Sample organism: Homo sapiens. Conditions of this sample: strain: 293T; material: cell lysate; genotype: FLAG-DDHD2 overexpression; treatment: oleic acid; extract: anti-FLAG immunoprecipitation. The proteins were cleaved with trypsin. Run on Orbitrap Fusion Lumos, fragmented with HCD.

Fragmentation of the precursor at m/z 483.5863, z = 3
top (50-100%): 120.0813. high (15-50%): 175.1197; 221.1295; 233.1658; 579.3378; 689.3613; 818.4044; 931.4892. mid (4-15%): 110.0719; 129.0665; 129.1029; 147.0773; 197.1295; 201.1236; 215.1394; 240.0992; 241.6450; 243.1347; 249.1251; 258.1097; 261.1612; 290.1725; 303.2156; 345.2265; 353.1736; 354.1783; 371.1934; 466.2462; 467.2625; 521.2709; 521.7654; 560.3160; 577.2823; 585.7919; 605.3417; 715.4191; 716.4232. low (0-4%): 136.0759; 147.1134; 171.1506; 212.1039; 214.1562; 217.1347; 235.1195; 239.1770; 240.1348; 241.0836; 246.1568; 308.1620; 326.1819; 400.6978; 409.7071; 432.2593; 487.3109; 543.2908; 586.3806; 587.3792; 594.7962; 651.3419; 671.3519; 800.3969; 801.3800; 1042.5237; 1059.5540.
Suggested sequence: FLEQLEEQEKR
Confidence: 0.99
Modified residues: none; Chemical formula: C63H101N17O22; Theoretical neutral mass: 1447.7307 Da; Error: +4.4 ppm; Intensity explained: 65%; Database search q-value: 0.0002; Taxon: Homo sapiens; Observed mass: 1447.737 Da
Annotated peaks: 120.0813 is imm F, 175.1197 is y1, 215.1394 is int LE-CO, 233.1658 is a2, 240.0992 is int EQ-H2O, 243.1347 is int LE, 258.1097 is int EQ, 261.1612 is b2, 303.2156 is y2, 371.1934 is int LEQ, 400.6978 is y6-H2O²⁺, 409.7071 is y6²⁺, 432.2593 is y3, 466.2462 is y7²⁺, 521.2709 is y8-H2O²⁺, 521.7654 is y8-NH3²⁺, 543.2908 is y4-NH3, 560.3160 is y4, 585.7919 is y9-H2O²⁺, 594.7962 is y9²⁺, 651.3419 is y10²⁺, 671.3519 is y5-H2O, 689.3613 is y5, 800.3969 is y6-H2O, 801.3800 is y6-NH3, 818.4044 is y6, 931.4892 is y7, 1042.5237 is y8-NH3, 1059.5540 is y8